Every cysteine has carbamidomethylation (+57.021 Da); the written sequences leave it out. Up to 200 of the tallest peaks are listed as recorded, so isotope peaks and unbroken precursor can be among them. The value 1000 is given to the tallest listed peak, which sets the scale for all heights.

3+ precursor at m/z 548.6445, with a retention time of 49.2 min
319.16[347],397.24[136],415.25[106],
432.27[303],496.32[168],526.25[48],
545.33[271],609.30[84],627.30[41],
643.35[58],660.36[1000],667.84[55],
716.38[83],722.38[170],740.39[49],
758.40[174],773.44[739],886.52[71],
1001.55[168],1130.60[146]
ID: TILSVEDIIDLIGDK
Match probability: 0.99
Chemical formula: C73H126N16O26 | Calculated mass: 1642.9029 Da | Matched intensity: 80% | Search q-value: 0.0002 | Neutral mass: 1642.912 Da
Annotated peaks: 319.16 = y3 | 545.33 = y5 | 660.36 = y6 | 773.44 = y7 | 886.52 = y8 | 1001.55 = y9 | 1130.60 = y10 | 415.25 = b4 | 758.40 = b7 | 397.24 = b4-H2O | 496.32 = b5-H2O | 740.39 = b7-H2O

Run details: Organism(s): Arabidopsis thaliana. Sample conditions: strain: Col-0; time: 2.5 weeks growth; medium: soil, 16 hour photoperiod. Digested with trypsin. The mass spectrometer used for acquisition was Q Exactive.